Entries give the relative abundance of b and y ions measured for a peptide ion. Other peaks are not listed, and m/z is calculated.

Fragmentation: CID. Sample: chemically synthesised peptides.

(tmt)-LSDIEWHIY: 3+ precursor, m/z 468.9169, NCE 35
747.346 <100%> [y5]  618.303 <67%> [y4]  545.313 <50%> [b3]  612.335 <36%> [b8²⁺]
430.286 <21%> [b2]  555.793 <21%> [b7²⁺]  658.397 <17%> [b4]  182.081 <12%> [y1]
374.177 <12%> [y5²⁺]  432.224 <7%> [y3]  295.165 <5%> [y2]  309.655 <2%> [y4²⁺]
488.232 <2%> [y7²⁺]

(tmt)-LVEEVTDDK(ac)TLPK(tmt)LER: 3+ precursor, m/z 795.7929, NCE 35
628.400 <100%> [y8²⁺]  685.914 <61%> [y9²⁺]  1130.578 <29%> [b8]  871.556 <25%> [y5]
1015.551 <24%> [b7]  1106.130 <24%> [b15²⁺]  1022.062 <20%> [y15²⁺]  700.408 <18%> [b4]
972.528 <14%> [y14²⁺]  701.369 <12%> [b10²⁺]  843.485 <11%> [y12²⁺]  908.007 <10%> [y13²⁺]
343.254 <9%> [b1]  571.365 <9%> [b3]  900.524 <8%> [b6]  984.640 <8%> [y6]
1085.688 <8%> [y7]  442.323 <7%> [b2]  799.476 <7%> [b5]  543.348 <6%> [y7²⁺]
743.427 <6%> [y10²⁺]  436.282 <5%> [y5²⁺]  492.824 <5%> [y6²⁺]  1041.609 <3%> [b14²⁺]
387.755 <2%> [y4²⁺]  417.246 <2%> [y3]  774.503 <2%> [y4]  1255.794 <2%> [y8]
1300.683 <2%> [b9]  1370.820 <1%> [y9]  1401.731 <1%> [b10]  1514.815 <1%> [b11]
1586.895 <1%> [y11]

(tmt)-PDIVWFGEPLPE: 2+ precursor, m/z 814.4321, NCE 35
1383.751 <100%> [b10]  1173.614 <77%> [b8]  245.113 <40%> [y2]  455.250 <38%> [y4]
987.550 <24%> [b6]  788.383 <23%> [y7]  840.482 <21%> [b5]  654.402 <19%> [b4]
641.314 <15%> [y6]  974.462 <15%> [y8]  555.334 <4%> [b3]  1044.572 <4%> [b7]
442.250 <3%> [b2]  584.293 <3%> [y5]  1073.530 <3%> [y9]  358.197 <1%> [y3]
1270.667 <1%> [b9]

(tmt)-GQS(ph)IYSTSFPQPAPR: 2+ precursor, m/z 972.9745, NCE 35
665.373 <100%> [y6]  1250.616 <67%> [y11]  1363.700 <62%> [y12]  1087.553 <52%> [y10]
899.473 <45%> [y8]  812.441 <43%> [y7]  1000.521 <33%> [y9]  858.396 <31%> [b5]
440.262 <30%> [y4]  415.250 <18%> [b2]  945.428 <16%> [b6]  1505.688 <16%> [b11]
1673.777 <11%> [b13]  1280.576 <9%> [b9]  829.882 <8%> [y14²⁺]  695.333 <7%> [b4]
343.209 <5%> [y3]  1530.699 <5%> [y13]  287.192 <4%> [b1]  568.320 <4%> [y5]
1770.830 <4%> [b14]  500.764 <3%> [y9²⁺]  544.280 <3%> [y10²⁺]  582.249 <3%> [b3]
625.812 <2%> [y11²⁺]  1046.476 <2%> [b7]  765.853 <1%> [y13²⁺]  1658.757 <1%> [y14]

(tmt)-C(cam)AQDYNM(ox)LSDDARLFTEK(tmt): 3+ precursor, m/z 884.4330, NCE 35
547.332 <100%> [y7²⁺]  604.845 <50%> [y8²⁺]  704.323 <50%> [b4]  866.518 <50%> [y5]
974.488 <38%> [y14²⁺]  376.276 <25%> [y1]  753.434 <25%> [y4]  867.387 <25%> [b5]
606.366 <12%> [y3]  705.875 <12%> [y10²⁺]  762.417 <12%> [y11²⁺]  1558.635 <12%> [b11]